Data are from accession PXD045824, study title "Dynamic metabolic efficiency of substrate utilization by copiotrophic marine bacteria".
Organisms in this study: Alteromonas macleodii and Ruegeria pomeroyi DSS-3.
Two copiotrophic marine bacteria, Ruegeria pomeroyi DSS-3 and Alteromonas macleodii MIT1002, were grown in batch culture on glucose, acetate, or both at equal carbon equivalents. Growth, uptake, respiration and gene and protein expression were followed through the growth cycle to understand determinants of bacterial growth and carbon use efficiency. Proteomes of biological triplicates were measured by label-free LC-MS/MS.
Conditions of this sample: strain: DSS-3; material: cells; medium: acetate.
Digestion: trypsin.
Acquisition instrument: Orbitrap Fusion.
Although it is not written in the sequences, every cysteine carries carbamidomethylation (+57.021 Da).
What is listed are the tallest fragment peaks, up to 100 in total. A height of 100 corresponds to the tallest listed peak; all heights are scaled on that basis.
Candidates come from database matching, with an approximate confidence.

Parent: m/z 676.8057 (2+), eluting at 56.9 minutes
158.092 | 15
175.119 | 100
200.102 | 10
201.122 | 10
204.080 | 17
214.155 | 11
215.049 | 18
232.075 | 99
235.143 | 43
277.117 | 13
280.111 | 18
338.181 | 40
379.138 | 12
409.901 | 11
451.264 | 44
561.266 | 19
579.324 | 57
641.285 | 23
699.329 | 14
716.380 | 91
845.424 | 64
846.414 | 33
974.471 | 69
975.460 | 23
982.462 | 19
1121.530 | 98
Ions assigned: 175.119 [y_1]; 338.181 [y_2]; 451.264 [y_3]; 579.324 [y_4]; 716.380 [y_5]; 845.424 [y_6]; 974.471 [y_7]; 1121.530 [y_8]; 561.266 [y_8^2]; 641.285 [y_9^2]; 232.075 [b_2]; 379.138 [b_3]; 158.092 [y_1-NH3]; 204.080 [a_2]; 277.117 [internal FE]
Interpretation: ACFEEHQIYR (confidence 99%)
Calculated mass: 1351.5979 Da | Intensity explained: 78% | Species: Ruegeria pomeroyi | Observed mass: 1351.597 Da | Residues whose order the peaks leave open: none